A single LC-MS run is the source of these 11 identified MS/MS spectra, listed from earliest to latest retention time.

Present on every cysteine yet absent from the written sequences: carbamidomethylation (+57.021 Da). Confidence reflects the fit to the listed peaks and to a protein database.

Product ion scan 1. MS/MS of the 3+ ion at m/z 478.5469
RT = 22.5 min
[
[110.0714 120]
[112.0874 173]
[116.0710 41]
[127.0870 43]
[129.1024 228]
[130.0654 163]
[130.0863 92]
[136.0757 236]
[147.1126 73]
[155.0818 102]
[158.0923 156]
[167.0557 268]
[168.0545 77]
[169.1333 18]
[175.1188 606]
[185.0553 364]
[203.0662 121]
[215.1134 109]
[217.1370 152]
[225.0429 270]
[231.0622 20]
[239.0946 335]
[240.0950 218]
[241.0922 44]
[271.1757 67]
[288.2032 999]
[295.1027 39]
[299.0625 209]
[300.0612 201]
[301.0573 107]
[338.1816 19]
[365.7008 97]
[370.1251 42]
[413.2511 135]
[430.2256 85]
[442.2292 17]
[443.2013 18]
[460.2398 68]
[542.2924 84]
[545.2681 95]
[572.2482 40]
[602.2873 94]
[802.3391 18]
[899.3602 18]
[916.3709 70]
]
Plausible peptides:
  DDNTEEGRNDLR (99%)
Precursor mass error: +0.7 ppm | Cleavages seen: 6 of 11 | Order taken from the database: T4-E5, G7-D10
Assignments:
[
[110.0714 120] <n/a>
[112.0874 173] <Imm-R-NH3>
[116.0710 41] <n/a>
[127.0870 43] <n/a>
[129.1024 228] <n/a>
[130.0654 163] <n/a>
[130.0863 92] <n/a>
[136.0757 236] <n/a>
[147.1126 73] <n/a>
[155.0818 102] <n/a>
[158.0923 156] <y1-NH3>
[167.0557 268] <n/a>
[168.0545 77] <n/a>
[169.1333 18] <n/a>
[175.1188 606] <y1>
[185.0553 364] <n/a>
[203.0662 121] <a2>
[215.1134 109] <n/a>
[217.1370 152] <n/a>
[225.0429 270] <n/a>
[231.0622 20] <b2>
[239.0946 335] <n/a>
[240.0950 218] <n/a>
[241.0922 44] <n/a>
[271.1757 67] <y2-NH3>
[288.2032 999] <y2>
[295.1027 39] <n/a>
[299.0625 209] <n/a>
[300.0612 201] <n/a>
[301.0573 107] <n/a>
[338.1816 19] <n/a>
[365.7008 97] <y6++>
[370.1251 42] <n/a>
[413.2511 135] <n/a>
[430.2256 85] <y7++>
[442.2292 17] <n/a>
[443.2013 18] <GRND internal>
[460.2398 68] <n/a>
[542.2924 84] <n/a>
[545.2681 95] <y9++>
[572.2482 40] <n/a>
[602.2873 94] <y10++>
[802.3391 18] <n/a>
[899.3602 18] <b8-H2O>
[916.3709 70] <n/a>
]

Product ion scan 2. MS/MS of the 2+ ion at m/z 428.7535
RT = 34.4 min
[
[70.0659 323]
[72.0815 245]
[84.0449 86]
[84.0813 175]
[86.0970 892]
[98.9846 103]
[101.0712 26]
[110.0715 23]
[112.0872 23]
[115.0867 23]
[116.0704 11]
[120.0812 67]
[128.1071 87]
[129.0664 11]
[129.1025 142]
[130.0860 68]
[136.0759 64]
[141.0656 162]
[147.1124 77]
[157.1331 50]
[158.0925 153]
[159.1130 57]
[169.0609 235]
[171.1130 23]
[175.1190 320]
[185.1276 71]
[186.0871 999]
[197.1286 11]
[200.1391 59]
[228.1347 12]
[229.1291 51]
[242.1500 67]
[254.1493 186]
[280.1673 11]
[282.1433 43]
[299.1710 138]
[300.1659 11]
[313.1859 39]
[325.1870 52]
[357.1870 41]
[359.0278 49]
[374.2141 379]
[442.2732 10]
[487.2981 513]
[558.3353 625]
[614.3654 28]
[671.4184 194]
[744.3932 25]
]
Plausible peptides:
  ANIALGAAR (99%)
Precursor mass error: -0.2 ppm | Cleavages seen: 5 of 8 | Order taken from the database: A1-N2, G6-A8
Assignments:
[
[70.0659 323] <n/a>
[72.0815 245] <n/a>
[84.0449 86] <n/a>
[84.0813 175] <n/a>
[86.0970 892] <Imm-L/I>
[98.9846 103] <n/a>
[101.0712 26] <GA-CO internal>
[110.0715 23] <n/a>
[112.0872 23] <Imm-R-NH3>
[115.0867 23] <n/a>
[116.0704 11] <n/a>
[120.0812 67] <n/a>
[128.1071 87] <n/a>
[129.0664 11] <GA internal>
[129.1025 142] <n/a>
[130.0860 68] <n/a>
[136.0759 64] <n/a>
[141.0656 162] <n/a>
[147.1124 77] <n/a>
[157.1331 50] <IA-CO internal>
[158.0925 153] <a2>
[159.1130 57] <n/a>
[169.0609 235] <b2-NH3>
[171.1130 23] <LG internal>
[175.1190 320] <y1>
[185.1276 71] <IA internal>
[186.0871 999] <b2>
[197.1286 11] <n/a>
[200.1391 59] <NI-CO internal>
[228.1347 12] <NI internal>
[229.1291 51] <y2-NH3>
[242.1500 67] <ALG internal>
[254.1493 186] <n/a>
[280.1673 11] <n/a>
[282.1433 43] <b3-NH3>
[299.1710 138] <b3>
[300.1659 11] <y3-NH3>
[313.1859 39] <ALGA internal>
[325.1870 52] <n/a>
[357.1870 41] <y4-NH3>
[359.0278 49] <n/a>
[374.2141 379] <y4>
[442.2732 10] <n/a>
[487.2981 513] <y5>
[558.3353 625] <y6>
[614.3654 28] <n/a>
[671.4184 194] <y7>
[744.3932 25] <n/a>
]

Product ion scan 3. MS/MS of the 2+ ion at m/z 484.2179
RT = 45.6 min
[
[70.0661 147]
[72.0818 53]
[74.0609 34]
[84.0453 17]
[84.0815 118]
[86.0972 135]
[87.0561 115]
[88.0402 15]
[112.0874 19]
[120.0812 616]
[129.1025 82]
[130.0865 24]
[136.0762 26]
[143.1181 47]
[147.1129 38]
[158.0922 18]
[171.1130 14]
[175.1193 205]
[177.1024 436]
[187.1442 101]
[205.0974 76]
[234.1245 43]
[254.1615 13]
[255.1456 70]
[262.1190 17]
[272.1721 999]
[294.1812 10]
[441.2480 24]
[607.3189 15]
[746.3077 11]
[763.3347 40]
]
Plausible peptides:
  GFNFDDPR (90%)
Precursor mass error: +1.8 ppm | Cleavages seen: 3 of 7 | Order taken from the database: G1-F2, N3-D6
Assignments:
[
[70.0661 147] <Imm-P>
[72.0818 53] <n/a>
[74.0609 34] <n/a>
[84.0453 17] <n/a>
[84.0815 118] <n/a>
[86.0972 135] <n/a>
[87.0561 115] <Imm-N>
[88.0402 15] <Imm-D>
[112.0874 19] <Imm-R-NH3>
[120.0812 616] <Imm-F>
[129.1025 82] <n/a>
[130.0865 24] <n/a>
[136.0762 26] <n/a>
[143.1181 47] <n/a>
[147.1129 38] <n/a>
[158.0922 18] <y1-NH3>
[171.1130 14] <n/a>
[175.1193 205] <y1>
[177.1024 436] <a2>
[187.1442 101] <n/a>
[205.0974 76] <b2>
[234.1245 43] <FN-CO internal>
[254.1615 13] <y2-H2O>
[255.1456 70] <y2-NH3>
[262.1190 17] <FN internal>
[272.1721 999] <y2>
[294.1812 10] <n/a>
[441.2480 24] <n/a>
[607.3189 15] <n/a>
[746.3077 11] <y6-NH3>
[763.3347 40] <y6>
]

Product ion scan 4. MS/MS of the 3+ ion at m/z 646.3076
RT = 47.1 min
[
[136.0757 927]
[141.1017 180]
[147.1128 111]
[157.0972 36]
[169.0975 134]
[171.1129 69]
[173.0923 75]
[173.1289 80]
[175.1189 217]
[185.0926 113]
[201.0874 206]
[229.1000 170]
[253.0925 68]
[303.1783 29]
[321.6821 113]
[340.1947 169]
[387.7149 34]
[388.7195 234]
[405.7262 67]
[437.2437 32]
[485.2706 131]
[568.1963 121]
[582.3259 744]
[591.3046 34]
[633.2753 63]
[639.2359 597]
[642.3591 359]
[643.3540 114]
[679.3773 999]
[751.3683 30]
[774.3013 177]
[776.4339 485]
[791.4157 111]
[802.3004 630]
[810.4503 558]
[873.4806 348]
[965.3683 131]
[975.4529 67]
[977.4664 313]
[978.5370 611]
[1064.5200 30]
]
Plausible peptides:
  HDDEAAYYVPPPPPSGPK (99%)
Precursor mass error: +0.3 ppm | Cleavages seen: 11 of 17 | Order taken from the database: H1-D2, D3-A5, P14-P17
Assignments:
[
[136.0757 927] <Imm-Y>
[141.1017 180] <n/a>
[147.1128 111] <y1>
[157.0972 36] <PS-CO internal>
[169.0975 134] <n/a>
[171.1129 69] <n/a>
[173.0923 75] <EA-CO internal>
[173.1289 80] <n/a>
[175.1189 217] <n/a>
[185.0926 113] <PS internal>
[201.0874 206] <EA internal>
[229.1000 170] <n/a>
[253.0925 68] <b2>
[303.1783 29] <n/a>
[321.6821 113] <n/a>
[340.1947 169] <y7++>
[387.7149 34] <n/a>
[388.7195 234] <y8++>
[405.7262 67] <n/a>
[437.2437 32] <y9++>
[485.2706 131] <y5>
[568.1963 121] <b5>
[582.3259 744] <y6>
[591.3046 34] <n/a>
[633.2753 63] <n/a>
[639.2359 597] <b6>
[642.3591 359] <n/a>
[643.3540 114] <n/a>
[679.3773 999] <y7>
[751.3683 30] <n/a>
[774.3013 177] <a7>
[776.4339 485] <y8>
[791.4157 111] <n/a>
[802.3004 630] <b7>
[810.4503 558] <n/a>
[873.4806 348] <y9>
[965.3683 131] <b8>
[975.4529 67] <n/a>
[977.4664 313] <n/a>
[978.5370 611] <n/a>
[1064.5200 30] <n/a>
]

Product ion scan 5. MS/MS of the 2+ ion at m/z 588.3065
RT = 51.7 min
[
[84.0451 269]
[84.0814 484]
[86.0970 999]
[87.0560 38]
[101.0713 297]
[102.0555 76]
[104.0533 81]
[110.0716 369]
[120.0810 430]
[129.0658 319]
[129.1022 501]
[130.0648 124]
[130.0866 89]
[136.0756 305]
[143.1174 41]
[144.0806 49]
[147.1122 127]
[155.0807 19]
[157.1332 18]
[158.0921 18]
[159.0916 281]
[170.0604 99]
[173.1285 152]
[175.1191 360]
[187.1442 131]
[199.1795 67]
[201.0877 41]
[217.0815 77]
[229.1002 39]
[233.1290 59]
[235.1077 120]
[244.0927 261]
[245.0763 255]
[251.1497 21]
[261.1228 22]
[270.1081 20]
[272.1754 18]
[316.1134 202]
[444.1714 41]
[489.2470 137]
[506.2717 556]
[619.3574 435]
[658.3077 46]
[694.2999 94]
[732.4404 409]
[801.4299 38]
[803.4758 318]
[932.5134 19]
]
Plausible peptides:
  GADEAILPYAR (99%)
Precursor mass error: +0.2 ppm | Cleavages seen: 7 of 10 | Order taken from the database: G1-A2, P8-A10
Assignments:
[
[84.0451 269] <Imm-E-H2O>
[84.0814 484] <n/a>
[86.0970 999] <Imm-L/I>
[87.0560 38] <n/a>
[101.0713 297] <a2>
[102.0555 76] <Imm-E>
[104.0533 81] <n/a>
[110.0716 369] <n/a>
[120.0810 430] <n/a>
[129.0658 319] <b2>
[129.1022 501] <n/a>
[130.0648 124] <n/a>
[130.0866 89] <n/a>
[136.0756 305] <Imm-Y>
[143.1174 41] <n/a>
[144.0806 49] <n/a>
[147.1122 127] <n/a>
[155.0807 19] <n/a>
[157.1332 18] <n/a>
[158.0921 18] <y1-NH3>
[159.0916 281] <n/a>
[170.0604 99] <n/a>
[173.1285 152] <n/a>
[175.1191 360] <y1>
[187.1442 131] <n/a>
[199.1795 67] <n/a>
[201.0877 41] <EA internal>
[217.0815 77] <DE-CO internal>
[229.1002 39] <n/a>
[233.1290 59] <PY-CO internal>
[235.1077 120] <YA internal>
[244.0927 261] <b3>
[245.0763 255] <DE internal>
[251.1497 21] <n/a>
[261.1228 22] <PY internal>
[270.1081 20] <n/a>
[272.1754 18] <n/a>
[316.1134 202] <ADE internal>
[444.1714 41] <b5>
[489.2470 137] <y4-NH3>
[506.2717 556] <y4>
[619.3574 435] <y5>
[658.3077 46] <n/a>
[694.2999 94] <n/a>
[732.4404 409] <y6>
[801.4299 38] <n/a>
[803.4758 318] <y7>
[932.5134 19] <y8>
]

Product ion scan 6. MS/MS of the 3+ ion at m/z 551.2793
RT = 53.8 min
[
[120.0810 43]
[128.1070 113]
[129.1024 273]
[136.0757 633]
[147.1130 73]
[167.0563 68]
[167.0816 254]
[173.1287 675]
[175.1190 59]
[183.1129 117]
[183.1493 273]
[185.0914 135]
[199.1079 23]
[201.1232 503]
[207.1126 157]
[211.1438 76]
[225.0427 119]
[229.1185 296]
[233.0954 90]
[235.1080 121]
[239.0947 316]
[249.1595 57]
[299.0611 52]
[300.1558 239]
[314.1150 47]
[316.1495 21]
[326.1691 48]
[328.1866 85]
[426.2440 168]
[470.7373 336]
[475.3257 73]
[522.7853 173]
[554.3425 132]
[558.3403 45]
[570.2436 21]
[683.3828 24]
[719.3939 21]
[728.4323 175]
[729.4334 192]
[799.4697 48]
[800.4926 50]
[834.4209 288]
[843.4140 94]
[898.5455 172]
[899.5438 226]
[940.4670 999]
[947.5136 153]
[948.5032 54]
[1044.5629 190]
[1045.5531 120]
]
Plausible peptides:
  EMAYIPLDEDTKVK (90%)
Precursor mass error: -0.8 ppm | Cleavages seen: 6 of 13 | Order taken from the database: E1-I5, E9-D10, T11-V13
Assignments:
[
[120.0810 43] <n/a>
[128.1070 113] <n/a>
[129.1024 273] <y1-H2O>
[136.0757 633] <Imm-Y>
[147.1130 73] <y1>
[167.0563 68] <n/a>
[167.0816 254] <n/a>
[173.1287 675] <n/a>
[175.1190 59] <n/a>
[183.1129 117] <n/a>
[183.1493 273] <n/a>
[185.0914 135] <n/a>
[199.1079 23] <n/a>
[201.1232 503] <n/a>
[207.1126 157] <n/a>
[211.1438 76] <n/a>
[225.0427 119] <n/a>
[229.1185 296] <n/a>
[233.0954 90] <a2>
[235.1080 121] <n/a>
[239.0947 316] <n/a>
[249.1595 57] <n/a>
[299.0611 52] <n/a>
[300.1558 239] <n/a>
[314.1150 47] <b3-H2O>
[316.1495 21] <n/a>
[326.1691 48] <n/a>
[328.1866 85] <n/a>
[426.2440 168] <n/a>
[470.7373 336] <n/a>
[475.3257 73] <y4>
[522.7853 173] <y9++>
[554.3425 132] <n/a>
[558.3403 45] <n/a>
[570.2436 21] <n/a>
[683.3828 24] <n/a>
[719.3939 21] <y6>
[728.4323 175] <n/a>
[729.4334 192] <n/a>
[799.4697 48] <n/a>
[800.4926 50] <n/a>
[834.4209 288] <y7>
[843.4140 94] <n/a>
[898.5455 172] <n/a>
[899.5438 226] <n/a>
[940.4670 999] <n/a>
[947.5136 153] <y8>
[948.5032 54] <n/a>
[1044.5629 190] <y9>
[1045.5531 120] <n/a>
]
Probably mixed in: VTVDLAIPCEKPGPR/3 at m/z 551.30, with 175.1190: y1, 201.1232: b2, 554.3425: y5, 683.3828: y6, 843.4140: y7, 940.4670: y8

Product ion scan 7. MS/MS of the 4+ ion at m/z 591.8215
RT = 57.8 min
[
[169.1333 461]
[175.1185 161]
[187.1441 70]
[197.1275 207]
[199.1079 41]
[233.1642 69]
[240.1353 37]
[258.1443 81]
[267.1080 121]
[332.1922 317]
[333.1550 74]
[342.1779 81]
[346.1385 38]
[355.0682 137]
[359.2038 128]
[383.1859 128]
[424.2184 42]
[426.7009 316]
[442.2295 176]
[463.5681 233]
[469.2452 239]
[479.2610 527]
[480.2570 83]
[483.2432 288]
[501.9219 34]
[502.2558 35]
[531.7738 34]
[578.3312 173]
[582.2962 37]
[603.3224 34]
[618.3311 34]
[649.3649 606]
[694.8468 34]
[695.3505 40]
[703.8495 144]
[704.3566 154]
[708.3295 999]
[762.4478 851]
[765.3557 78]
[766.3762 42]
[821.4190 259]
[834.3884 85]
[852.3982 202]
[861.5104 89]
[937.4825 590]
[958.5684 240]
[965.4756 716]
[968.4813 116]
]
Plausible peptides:
  HENRVESLPTKDPVLAVFGQK (99%)
Precursor mass error: -1.2 ppm | Cleavages seen: 13 of 20 | Order taken from the database: H1-E2, N3-E6, K11-D12, G19-K21
Assignments:
[
[169.1333 461] <PV-CO internal>
[175.1185 161] <n/a>
[187.1441 70] <n/a>
[197.1275 207] <PV internal>
[199.1079 41] <PT internal>
[233.1642 69] <n/a>
[240.1353 37] <y4++>
[258.1443 81] <y2-NH3>
[267.1080 121] <b2>
[332.1922 317] <y3>
[333.1550 74] <FGQ internal>
[342.1779 81] <n/a>
[346.1385 38] <n/a>
[355.0682 137] <n/a>
[359.2038 128] <n/a>
[383.1859 128] <b6++>
[424.2184 42] <n/a>
[426.7009 316] <b7++>
[442.2295 176] <PTKD internal>
[463.5681 233] <n/a>
[469.2452 239] <n/a>
[479.2610 527] <y4>
[480.2570 83] <n/a>
[483.2432 288] <b8++>
[501.9219 34] <b13+++>
[502.2558 35] <b13+++ isotope>
[531.7738 34] <b9++>
[578.3312 173] <y5>
[582.2962 37] <b10++>
[603.3224 34] <n/a>
[618.3311 34] <n/a>
[649.3649 606] <y6>
[694.8468 34] <b12-H2O++>
[695.3505 40] <b12-NH3++>
[703.8495 144] <b12++>
[704.3566 154] <b12++ isotope>
[708.3295 999] <n/a>
[762.4478 851] <y7>
[765.3557 78] <b6>
[766.3762 42] <n/a>
[821.4190 259] <n/a>
[834.3884 85] <b7-H2O>
[852.3982 202] <b7>
[861.5104 89] <y8>
[937.4825 590] <a8>
[958.5684 240] <y9>
[965.4756 716] <b8>
[968.4813 116] <n/a>
]

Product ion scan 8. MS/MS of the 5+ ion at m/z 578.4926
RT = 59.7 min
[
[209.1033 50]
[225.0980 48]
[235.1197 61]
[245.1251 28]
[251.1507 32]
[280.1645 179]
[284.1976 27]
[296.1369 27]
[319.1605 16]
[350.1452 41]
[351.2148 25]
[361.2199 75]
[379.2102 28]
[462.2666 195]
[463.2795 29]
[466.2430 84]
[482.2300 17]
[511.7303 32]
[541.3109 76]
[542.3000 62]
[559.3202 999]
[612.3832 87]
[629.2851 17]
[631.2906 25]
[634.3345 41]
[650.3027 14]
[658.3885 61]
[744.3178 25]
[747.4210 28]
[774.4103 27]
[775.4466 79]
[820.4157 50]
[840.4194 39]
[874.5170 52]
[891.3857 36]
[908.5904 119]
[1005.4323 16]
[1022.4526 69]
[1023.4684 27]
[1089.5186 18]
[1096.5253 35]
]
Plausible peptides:
  IGIAHSPAWFEPHDLKDSNDVPTVSR (90%)
Precursor mass error: +0.5 ppm | Cleavages seen: 8 of 25 | Order taken from the database: I1-I3, A4-A8, W9-E11, P12-K16, D17-D20, V24-R26
Assignments:
[
[209.1033 50] <AH internal>
[225.0980 48] <HS internal>
[235.1197 61] <PH internal>
[245.1251 28] <y2-NH3>
[251.1507 32] <n/a>
[280.1645 179] <y5++>
[284.1976 27] <b3>
[296.1369 27] <AHS internal>
[319.1605 16] <n/a>
[350.1452 41] <PHD internal>
[351.2148 25] <n/a>
[361.2199 75] <y3>
[379.2102 28] <GIAH internal>
[462.2666 195] <y4>
[463.2795 29] <n/a>
[466.2430 84] <n/a>
[482.2300 17] <n/a>
[511.7303 32] <n/a>
[541.3109 76] <y5-H2O>
[542.3000 62] <n/a>
[559.3202 999] <y5>
[612.3832 87] <n/a>
[629.2851 17] <n/a>
[631.2906 25] <PAWFE internal>
[634.3345 41] <n/a>
[650.3027 14] <n/a>
[658.3885 61] <y6>
[744.3178 25] <n/a>
[747.4210 28] <b8>
[774.4103 27] <n/a>
[775.4466 79] <n/a>
[820.4157 50] <n/a>
[840.4194 39] <y15++>
[874.5170 52] <n/a>
[891.3857 36] <n/a>
[908.5904 119] <n/a>
[1005.4323 16] <n/a>
[1022.4526 69] <n/a>
[1023.4684 27] <n/a>
[1089.5186 18] <y10>
[1096.5253 35] <n/a>
]

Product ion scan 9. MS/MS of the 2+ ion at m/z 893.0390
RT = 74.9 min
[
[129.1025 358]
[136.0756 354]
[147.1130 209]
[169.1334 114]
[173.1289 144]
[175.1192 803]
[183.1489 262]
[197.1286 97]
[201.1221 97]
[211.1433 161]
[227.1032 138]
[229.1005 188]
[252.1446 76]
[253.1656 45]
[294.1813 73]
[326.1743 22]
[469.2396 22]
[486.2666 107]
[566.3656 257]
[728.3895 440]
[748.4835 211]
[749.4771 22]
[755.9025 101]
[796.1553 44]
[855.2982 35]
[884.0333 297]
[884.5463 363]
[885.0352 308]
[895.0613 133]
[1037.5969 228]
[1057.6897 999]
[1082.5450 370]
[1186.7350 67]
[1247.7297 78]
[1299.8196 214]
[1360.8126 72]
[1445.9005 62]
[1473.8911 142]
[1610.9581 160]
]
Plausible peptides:
  ESLRLEPVIPILLHR (99%)
Precursor mass error: -2.1 ppm | Cleavages seen: 8 of 14 | Order taken from the database: E1-R4, P7-I9, P10-I11
Assignments:
[
[129.1025 358] <n/a>
[136.0756 354] <n/a>
[147.1130 209] <n/a>
[169.1334 114] <PV-CO internal>
[173.1289 144] <SL-CO internal>
[175.1192 803] <y1>
[183.1489 262] <IP-CO internal>
[197.1286 97] <PV internal>
[201.1221 97] <SL internal>
[211.1433 161] <IP internal>
[227.1032 138] <EP internal>
[229.1005 188] <n/a>
[252.1446 76] <n/a>
[253.1656 45] <n/a>
[294.1813 73] <n/a>
[326.1743 22] <n/a>
[469.2396 22] <b4-NH3>
[486.2666 107] <b4>
[566.3656 257] <n/a>
[728.3895 440] <b6>
[748.4835 211] <y6>
[749.4771 22] <n/a>
[755.9025 101] <n/a>
[796.1553 44] <n/a>
[855.2982 35] <n/a>
[884.0333 297] <prec-H2O++>
[884.5463 363] <n/a>
[885.0352 308] <n/a>
[895.0613 133] <n/a>
[1037.5969 228] <b9>
[1057.6897 999] <y9>
[1082.5450 370] <n/a>
[1186.7350 67] <y10>
[1247.7297 78] <b11>
[1299.8196 214] <y11>
[1360.8126 72] <b12>
[1445.9005 62] <a13>
[1473.8911 142] <b13>
[1610.9581 160] <b14>
]

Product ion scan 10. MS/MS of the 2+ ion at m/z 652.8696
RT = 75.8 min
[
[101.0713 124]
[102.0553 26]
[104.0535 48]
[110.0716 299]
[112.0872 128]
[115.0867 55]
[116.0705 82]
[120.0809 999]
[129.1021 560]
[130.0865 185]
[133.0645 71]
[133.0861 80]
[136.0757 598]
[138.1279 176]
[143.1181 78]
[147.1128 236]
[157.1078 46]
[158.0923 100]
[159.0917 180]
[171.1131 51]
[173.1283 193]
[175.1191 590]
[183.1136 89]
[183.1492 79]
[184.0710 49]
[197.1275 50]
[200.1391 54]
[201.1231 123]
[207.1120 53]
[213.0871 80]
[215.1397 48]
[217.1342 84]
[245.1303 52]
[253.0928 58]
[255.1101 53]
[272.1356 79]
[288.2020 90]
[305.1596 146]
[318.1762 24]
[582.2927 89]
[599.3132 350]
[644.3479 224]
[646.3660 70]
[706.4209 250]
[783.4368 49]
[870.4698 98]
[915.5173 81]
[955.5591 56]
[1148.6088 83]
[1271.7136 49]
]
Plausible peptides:
  RDVLDIASIFR (99%)
Precursor mass error: -0.1 ppm | Cleavages seen: 5 of 10 | Order taken from the database: R1-D2, V3-D5, I6-A7, I9-F10
Assignments:
[
[101.0713 124] <n/a>
[102.0553 26] <n/a>
[104.0535 48] <n/a>
[110.0716 299] <n/a>
[112.0872 128] <Imm-R-NH3>
[115.0867 55] <n/a>
[116.0705 82] <n/a>
[120.0809 999] <Imm-F>
[129.1021 560] <n/a>
[130.0865 185] <n/a>
[133.0645 71] <n/a>
[133.0861 80] <n/a>
[136.0757 598] <n/a>
[138.1279 176] <n/a>
[143.1181 78] <n/a>
[147.1128 236] <n/a>
[157.1078 46] <y1-H2O>
[158.0923 100] <y1-NH3>
[159.0917 180] <n/a>
[171.1131 51] <n/a>
[173.1283 193] <SI-CO internal>
[175.1191 590] <y1>
[183.1136 89] <SI-H2O internal>
[183.1492 79] <n/a>
[184.0710 49] <n/a>
[197.1275 50] <n/a>
[200.1391 54] <n/a>
[201.1231 123] <SI internal>
[207.1120 53] <n/a>
[213.0871 80] <n/a>
[215.1397 48] <n/a>
[217.1342 84] <n/a>
[245.1303 52] <n/a>
[253.0928 58] <n/a>
[255.1101 53] <b2-NH3>
[272.1356 79] <b2>
[288.2020 90] <n/a>
[305.1596 146] <y2-NH3>
[318.1762 24] <n/a>
[582.2927 89] <b5-NH3>
[599.3132 350] <b5>
[644.3479 224] <n/a>
[646.3660 70] <n/a>
[706.4209 250] <y6>
[783.4368 49] <b7>
[870.4698 98] <b8>
[915.5173 81] <n/a>
[955.5591 56] <n/a>
[1148.6088 83] <n/a>
[1271.7136 49] <n/a>
]

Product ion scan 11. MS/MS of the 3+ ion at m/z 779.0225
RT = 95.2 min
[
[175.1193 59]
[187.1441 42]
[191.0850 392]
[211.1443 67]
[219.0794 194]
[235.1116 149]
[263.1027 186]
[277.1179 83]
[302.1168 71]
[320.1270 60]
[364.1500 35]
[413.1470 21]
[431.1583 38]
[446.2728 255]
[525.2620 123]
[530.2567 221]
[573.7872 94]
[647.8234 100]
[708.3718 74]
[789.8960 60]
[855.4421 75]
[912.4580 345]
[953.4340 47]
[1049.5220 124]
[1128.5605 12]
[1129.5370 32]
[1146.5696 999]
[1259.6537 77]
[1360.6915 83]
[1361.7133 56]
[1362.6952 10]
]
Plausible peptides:
  SMFDFESMTLPHGFFDAISR (99%)
Precursor mass error: +0.3 ppm | Cleavages seen: 11 of 19 | Order taken from the database: S1-M2, F3-E6, S7-M8, F15-D16, A17-S19
Assignments:
[
[175.1193 59] <y1>
[187.1441 42] <n/a>
[191.0850 392] <a2>
[211.1443 67] <LP internal>
[219.0794 194] <b2>
[235.1116 149] <n/a>
[263.1027 186] <FD internal>
[277.1179 83] <FE internal>
[302.1168 71] <SMT-H2O internal>
[320.1270 60] <SMT internal>
[364.1500 35] <FES internal>
[413.1470 21] <n/a>
[431.1583 38] <n/a>
[446.2728 255] <y4>
[525.2620 123] <y9++>
[530.2567 221] <n/a>
[573.7872 94] <y10++>
[647.8234 100] <n/a>
[708.3718 74] <y6>
[789.8960 60] <y14++>
[855.4421 75] <y7>
[912.4580 345] <y8>
[953.4340 47] <n/a>
[1049.5220 124] <y9>
[1128.5605 12] <y10-H2O>
[1129.5370 32] <y10-NH3>
[1146.5696 999] <y10>
[1259.6537 77] <y11>
[1360.6915 83] <y12>
[1361.7133 56] <n/a>
[1362.6952 10] <n/a>
]

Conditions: The sample was taken from Arabidopsis thaliana. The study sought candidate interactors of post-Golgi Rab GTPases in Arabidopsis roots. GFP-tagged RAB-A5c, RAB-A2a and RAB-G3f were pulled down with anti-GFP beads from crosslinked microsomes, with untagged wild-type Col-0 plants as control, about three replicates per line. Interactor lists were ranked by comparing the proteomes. The sample: strain: Col-0; material: roots; treatment: naphthyl acetic acid; dose: 5 µM; time: 3 days after treatment (17 days growth); medium: 0.3x Murashige and Skoog, 1% sucrose, liquid; extract: anti-GFP co-immunoprecipitation of crosslinked microsomes. Peptides were generated by digestion with trypsin. The instrument in this experiment was Q Exactive.